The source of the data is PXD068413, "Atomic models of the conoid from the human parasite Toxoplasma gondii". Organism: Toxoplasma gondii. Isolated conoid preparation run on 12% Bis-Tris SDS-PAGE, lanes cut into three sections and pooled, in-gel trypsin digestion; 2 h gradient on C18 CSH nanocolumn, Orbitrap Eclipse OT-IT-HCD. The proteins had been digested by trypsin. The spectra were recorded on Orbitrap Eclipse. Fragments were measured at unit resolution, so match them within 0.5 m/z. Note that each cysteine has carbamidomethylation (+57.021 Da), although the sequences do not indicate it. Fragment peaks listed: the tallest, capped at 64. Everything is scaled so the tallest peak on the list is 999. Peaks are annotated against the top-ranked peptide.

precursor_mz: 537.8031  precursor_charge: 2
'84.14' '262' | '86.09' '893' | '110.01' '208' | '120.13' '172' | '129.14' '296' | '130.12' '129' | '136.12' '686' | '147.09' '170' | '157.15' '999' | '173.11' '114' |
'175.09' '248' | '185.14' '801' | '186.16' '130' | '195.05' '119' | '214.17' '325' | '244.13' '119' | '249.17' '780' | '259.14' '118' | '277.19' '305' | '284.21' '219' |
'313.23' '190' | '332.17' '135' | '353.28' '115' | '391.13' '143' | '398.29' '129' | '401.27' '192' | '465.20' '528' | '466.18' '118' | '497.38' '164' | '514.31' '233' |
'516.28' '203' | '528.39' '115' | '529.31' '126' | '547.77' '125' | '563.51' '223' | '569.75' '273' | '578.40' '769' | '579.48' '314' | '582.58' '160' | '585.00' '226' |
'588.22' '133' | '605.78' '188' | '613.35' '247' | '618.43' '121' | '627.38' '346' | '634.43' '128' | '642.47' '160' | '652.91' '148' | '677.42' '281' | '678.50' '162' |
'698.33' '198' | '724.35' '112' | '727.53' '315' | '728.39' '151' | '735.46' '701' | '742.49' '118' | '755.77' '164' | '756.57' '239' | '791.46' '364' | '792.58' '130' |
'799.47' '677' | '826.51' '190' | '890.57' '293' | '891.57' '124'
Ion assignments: y(1) 147.09; y(4) 465.20; y(5) 578.40; y(6) 677.42; y(7) 791.46; y(8) 890.57; b(2) 185.14; b(3) 284.21; b(4) 398.29; b(5) 497.38; y(1)-H2O 129.14; y(2)-NH3 244.13; a(2) 157.15; L/I immonium 86.09; y(4) 13C 466.18; y(5) 13C 579.48; y(6) 13C 678.50; y(7) 13C 792.58; y(8) 13C 891.57
Proposed sequence: AIVNVIGM[Oxidation]NK, 99%
Molecular formula: C46H83N13O14S; Mass error: +1.2 ppm; Bond coverage: 6 of 9; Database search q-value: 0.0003; Organism: Toxoplasma gondii; Residues whose order the peaks leave open: A1-I2, G7-N9